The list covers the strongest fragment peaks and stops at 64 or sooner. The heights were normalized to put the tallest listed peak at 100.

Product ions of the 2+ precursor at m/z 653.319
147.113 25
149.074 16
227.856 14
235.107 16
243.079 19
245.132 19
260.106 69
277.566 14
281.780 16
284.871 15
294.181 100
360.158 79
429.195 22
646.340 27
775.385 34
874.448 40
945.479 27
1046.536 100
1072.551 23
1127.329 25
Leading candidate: MQTAVEEEIQK (near certain)
Formula: C54H92N14O21S
Matched intensity: 48%
Cleavages seen: 5 of 10
Protein match: Phospholipid/glycerol acyltransferase domain-containing protein (B9G79_05700, A0A1Z3N6N2)
Protein's organism: Bdellovibrio bacteriovorus
Order not shown by the fragments: M1-Q2, T3-A4, E7-Q10
Assigned peaks:
m/z 147.113: y(1)
m/z 646.340: y(5)
m/z 775.385: y(6)
m/z 874.448: y(7)
m/z 1046.536: y(9)
m/z 260.106: b(2)
m/z 243.079: b(2)-NH3
m/z 429.195: AVEE internal

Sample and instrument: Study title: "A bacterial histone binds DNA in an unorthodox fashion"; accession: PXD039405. Conditions of this sample: organism: Bdellovibrio bacteriovorus; material: cells; extract: whole cell extract; method: Q Exactive, HCD, 120 min gradient. Proteins were subjected to digestion with trypsin. Fragmentation was carried out by HCD.